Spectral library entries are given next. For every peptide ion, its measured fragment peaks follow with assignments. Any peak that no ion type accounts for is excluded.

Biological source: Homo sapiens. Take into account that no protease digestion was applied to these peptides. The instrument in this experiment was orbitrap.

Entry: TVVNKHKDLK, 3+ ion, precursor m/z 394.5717
84.082/22 [imm K-NH3]
86.097/8 [imm L/I]
110.072/16 [imm H]
129.103/59 [y1-H2O]
147.113/19 [y1]
173.129/100 [a2]
201.124/14 [b2]
260.197/34 [y2]
375.226/6 [y3]
441.761/16 [y7²⁺]
532.323/4 [y9-NH3²⁺]
540.827/4 [y9²⁺]
640.375/16 [y5]
768.467/5 [y6]
865.486/8 [y7-NH3]
882.511/4 [y7]
963.573/16 [y8-H2O]
981.585/60 [y8]
Confidence: 0.99